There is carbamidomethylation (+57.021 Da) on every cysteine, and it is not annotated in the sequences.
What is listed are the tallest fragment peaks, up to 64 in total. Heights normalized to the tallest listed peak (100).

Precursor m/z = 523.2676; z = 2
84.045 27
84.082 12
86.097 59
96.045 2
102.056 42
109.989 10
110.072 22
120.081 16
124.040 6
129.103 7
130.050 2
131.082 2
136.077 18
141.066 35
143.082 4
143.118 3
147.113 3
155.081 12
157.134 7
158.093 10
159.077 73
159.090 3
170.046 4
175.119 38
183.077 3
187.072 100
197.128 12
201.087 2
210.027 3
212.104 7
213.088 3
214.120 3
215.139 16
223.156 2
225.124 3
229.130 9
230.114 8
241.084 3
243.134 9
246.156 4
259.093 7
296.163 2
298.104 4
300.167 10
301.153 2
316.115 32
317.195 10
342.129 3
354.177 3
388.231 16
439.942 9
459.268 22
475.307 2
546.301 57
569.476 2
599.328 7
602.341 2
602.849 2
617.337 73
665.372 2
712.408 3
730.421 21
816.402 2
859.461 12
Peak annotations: imm. E-H2O at 84.045; imm. L/I at 86.097; imm. E at 102.056; internal-AA at 143.082; y1-NH3 at 158.093; a2 at 159.077; y1 at 175.119; b2 at 187.072; internal-ASA-H2O at 212.104; internal-AAA at 214.120; internal-EL-CO at 215.139; internal-EL-H2O at 225.124; y2-NH3 at 229.130; internal-ASA at 230.114; internal-EE-H2O at 241.084; internal-EL at 243.134; y2 at 246.156; internal-EE at 259.093; b3-H2O at 298.104; y3-NH3 at 300.167; internal-ASAA at 301.153; b3 at 316.115; y3 at 317.195; y4 at 388.231; y5 at 459.268; y6 at 546.301; y7-H2O at 599.328; y7 at 617.337; y8-H2O at 712.408; y8 at 730.421; y9 at 859.461
Call: GEELASAAAAR
Probability: 0.99
Modifications: none; Molecular formula: C42H72N14O17; Precursor error: +0.6 ppm; Intensity explained: 76%; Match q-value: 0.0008; Protein: Calcium-binding and coiled-coil domain-containing protein 1 (CALCOCO1, Q9P1Z2); Position in protein: 363-373; Protein's organism: Homo sapiens; Measured neutral mass: 1044.521 Da; Residues the ladder does not order: G1-E2

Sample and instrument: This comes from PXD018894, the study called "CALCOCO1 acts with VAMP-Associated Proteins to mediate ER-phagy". Derived from Homo sapiens. Enzyme: trypsin. The instrument was Q Exactive, and the fragmentation method was HCD.